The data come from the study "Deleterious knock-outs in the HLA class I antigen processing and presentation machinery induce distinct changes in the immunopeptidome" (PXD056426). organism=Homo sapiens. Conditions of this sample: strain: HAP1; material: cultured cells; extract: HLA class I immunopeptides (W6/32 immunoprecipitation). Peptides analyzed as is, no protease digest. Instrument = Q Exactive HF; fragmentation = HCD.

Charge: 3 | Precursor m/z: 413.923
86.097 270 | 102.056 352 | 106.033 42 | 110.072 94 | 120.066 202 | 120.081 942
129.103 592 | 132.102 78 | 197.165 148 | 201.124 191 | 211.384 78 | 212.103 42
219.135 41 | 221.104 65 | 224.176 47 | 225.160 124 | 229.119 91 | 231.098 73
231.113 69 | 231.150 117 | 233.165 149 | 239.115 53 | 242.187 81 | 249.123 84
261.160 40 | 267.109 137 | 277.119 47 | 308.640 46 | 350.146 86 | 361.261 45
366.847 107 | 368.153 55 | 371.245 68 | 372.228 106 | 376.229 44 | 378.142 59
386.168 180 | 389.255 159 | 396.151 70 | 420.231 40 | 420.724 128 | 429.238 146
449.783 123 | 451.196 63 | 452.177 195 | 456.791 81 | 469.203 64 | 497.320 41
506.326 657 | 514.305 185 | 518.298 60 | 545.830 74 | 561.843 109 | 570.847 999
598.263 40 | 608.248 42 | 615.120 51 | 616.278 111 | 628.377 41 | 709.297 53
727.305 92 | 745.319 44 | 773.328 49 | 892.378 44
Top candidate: VEVKRPRGVSL [99%]
Modified residues: none | Molecular formula: C54H98N18O15 | Calculated mass: 1238.7459 Da | Explained intensity: 36% | Bonds covered: 6 of 10 | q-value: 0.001 | From protein: Glucosidase 2 subunit beta (PRKCSH, P14314) | Residues: 15-25 | Measured neutral mass: 1238.747 Da
Marked peaks: {"570.847": "y10++", "506.326": "y9++", "102.056": "Imm-E", "86.097": "Imm-L/I", "201.124": "a2", "514.305": "y5-NH3", "561.843": "y10-H2O++", "229.119": "b2", "456.791": "y8++", "132.102": "y1", "545.830": "b10-H2O++", "497.320": "y9-H2O++", "628.377": "y6", "219.135": "y2"}